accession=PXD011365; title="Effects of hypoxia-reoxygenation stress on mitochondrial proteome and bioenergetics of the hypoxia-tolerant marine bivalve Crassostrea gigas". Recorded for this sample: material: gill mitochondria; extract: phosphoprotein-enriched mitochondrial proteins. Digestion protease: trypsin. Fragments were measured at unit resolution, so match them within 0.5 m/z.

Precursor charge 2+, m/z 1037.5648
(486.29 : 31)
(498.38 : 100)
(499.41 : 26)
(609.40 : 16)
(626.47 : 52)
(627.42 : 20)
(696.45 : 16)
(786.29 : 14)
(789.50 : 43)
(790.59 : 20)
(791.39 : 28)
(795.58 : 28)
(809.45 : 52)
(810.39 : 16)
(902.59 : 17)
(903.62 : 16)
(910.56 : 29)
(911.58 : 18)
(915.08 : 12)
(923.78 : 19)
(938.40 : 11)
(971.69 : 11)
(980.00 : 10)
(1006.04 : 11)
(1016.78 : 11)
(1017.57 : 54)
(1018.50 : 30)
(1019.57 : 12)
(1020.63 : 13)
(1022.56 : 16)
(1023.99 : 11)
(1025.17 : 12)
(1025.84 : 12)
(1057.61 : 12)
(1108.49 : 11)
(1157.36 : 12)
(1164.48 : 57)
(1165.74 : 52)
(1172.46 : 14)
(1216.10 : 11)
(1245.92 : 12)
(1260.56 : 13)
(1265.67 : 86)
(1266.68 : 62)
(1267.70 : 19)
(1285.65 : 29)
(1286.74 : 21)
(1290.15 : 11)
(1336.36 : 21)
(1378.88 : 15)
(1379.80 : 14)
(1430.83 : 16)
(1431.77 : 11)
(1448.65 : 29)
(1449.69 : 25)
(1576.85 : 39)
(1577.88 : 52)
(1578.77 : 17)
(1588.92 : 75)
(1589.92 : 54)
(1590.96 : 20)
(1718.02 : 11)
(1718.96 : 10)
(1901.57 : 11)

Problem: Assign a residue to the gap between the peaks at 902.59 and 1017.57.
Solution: The gap amounts to 114.98; the matching residue is aspartate (D) at residue mass 115.03.

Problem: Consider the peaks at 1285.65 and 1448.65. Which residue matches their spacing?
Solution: The interval measures 163.00 and matches tyrosine (Y), residue mass 163.06.

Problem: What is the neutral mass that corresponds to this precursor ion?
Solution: 2073.115 Da, found by subtracting 1.00728 from the m/z and multiplying the difference by 2.

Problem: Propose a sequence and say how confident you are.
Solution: DLQEPLLTFDLYQPILR
Estimated confidence: firm, 99%
Not ruled out: nothing close

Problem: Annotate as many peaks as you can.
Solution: b4 = 486.29, y4 = 498.38, y4 iso1 = 499.41, y5-NH3 = 609.40, y5 = 626.47, y5 iso1 = 627.42, b6 = 696.45, y6 = 789.50, y6 iso1 = 790.59, b7-H2O = 791.39, b7 = 809.45, b7 iso1 = 810.39, y7 = 902.59, b8 = 910.56, b8 iso1 = 911.58, y15++ = 923.78, y16++ = 980.00, y8 = 1017.57, y8 iso1 = 1018.50, b9 = 1057.61, y9 = 1164.48, b10 = 1172.46, y10 = 1265.67, y10 iso1 = 1266.68, b11 = 1285.65, b11 iso1 = 1286.74, y11 = 1378.88, y11 iso1 = 1379.80, b12-H2O = 1430.83, b12 = 1448.65, b12 iso1 = 1449.69, b13 = 1576.85, y13 = 1588.92, y13 iso1 = 1589.92, y14 = 1718.02, y14 iso1 = 1718.96

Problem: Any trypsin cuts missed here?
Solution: No, none.

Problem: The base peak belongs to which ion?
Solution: m/z 498.38: y4, the last 4 residues (PILR), charge 1+.

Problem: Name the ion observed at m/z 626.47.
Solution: For m/z 626.47, the assignment is y5: the last 5 residues (QPILR), charge 1+.

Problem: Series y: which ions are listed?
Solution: y4, y5, y6, y7, y8, y9, y10, y11, y13, y14, y15 and y16.